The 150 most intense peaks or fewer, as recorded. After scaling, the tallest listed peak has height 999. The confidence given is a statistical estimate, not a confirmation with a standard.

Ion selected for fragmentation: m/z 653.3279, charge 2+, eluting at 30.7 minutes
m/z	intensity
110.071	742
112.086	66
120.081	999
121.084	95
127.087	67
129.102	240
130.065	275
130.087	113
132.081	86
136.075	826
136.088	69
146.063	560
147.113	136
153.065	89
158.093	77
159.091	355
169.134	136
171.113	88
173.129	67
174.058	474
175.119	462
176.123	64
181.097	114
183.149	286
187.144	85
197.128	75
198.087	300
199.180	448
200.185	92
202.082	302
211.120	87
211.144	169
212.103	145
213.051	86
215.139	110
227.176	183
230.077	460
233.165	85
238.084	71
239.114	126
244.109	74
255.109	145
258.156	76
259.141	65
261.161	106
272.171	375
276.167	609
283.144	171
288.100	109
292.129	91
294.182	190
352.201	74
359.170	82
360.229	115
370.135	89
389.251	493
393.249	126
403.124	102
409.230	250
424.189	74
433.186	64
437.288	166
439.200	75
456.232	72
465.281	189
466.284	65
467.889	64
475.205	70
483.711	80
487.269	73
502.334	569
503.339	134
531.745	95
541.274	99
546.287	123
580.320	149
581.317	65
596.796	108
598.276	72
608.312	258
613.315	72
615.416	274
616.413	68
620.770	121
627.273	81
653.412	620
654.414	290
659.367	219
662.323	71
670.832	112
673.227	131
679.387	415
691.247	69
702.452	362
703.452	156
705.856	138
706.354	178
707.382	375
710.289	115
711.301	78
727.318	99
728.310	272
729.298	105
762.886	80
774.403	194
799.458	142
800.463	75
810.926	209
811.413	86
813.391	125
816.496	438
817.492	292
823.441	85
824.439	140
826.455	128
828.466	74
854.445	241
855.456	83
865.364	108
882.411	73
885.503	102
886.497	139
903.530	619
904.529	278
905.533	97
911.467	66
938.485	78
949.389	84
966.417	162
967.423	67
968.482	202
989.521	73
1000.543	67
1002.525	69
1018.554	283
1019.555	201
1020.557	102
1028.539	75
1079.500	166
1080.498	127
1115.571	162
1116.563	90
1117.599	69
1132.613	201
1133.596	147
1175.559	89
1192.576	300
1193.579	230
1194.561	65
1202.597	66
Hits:
1. [Acetyl]-MNDSNSLLITR (almost certain, 99%)
Precursor error: +1.4 ppm
Bonds covered: 10 of 10
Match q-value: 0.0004
Measured neutral mass: 1304.641 Da
Residues whose order the peaks leave open: none
Annotation: imm R-NH3 (112.086) | a1 (146.063) | y1-NH3 (158.093) | b1 (174.058) | y1 (175.119) | y1 13C (176.123) | y2-H2O (258.156) | y2-NH3 (259.141) | y2 (276.167) | b2 (288.100) | y3 (389.251) | b3 (403.124) | y4 (502.334) | y4 13C (503.339) | y5 (615.416) | b6-H2O (673.227) | y6 (702.452) | y6 13C (703.452) | y7-NH3 (799.458) | y7-NH3 13C (800.463) | y7 (816.496) | y8-H2O (885.503) | y8-NH3 (886.497) | y8 (903.530) | y8 13C (904.529) | y8 13C2 (905.533) | y9-H2O (1000.543) | y9 (1018.554) | y9 13C (1019.555) | y9 13C2 (1020.557) | y10-NH3 (1115.571) | y10 (1132.613)

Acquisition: The proteins were cleaved with trypsin. Setup: Orbitrap Exploris 480, HCD.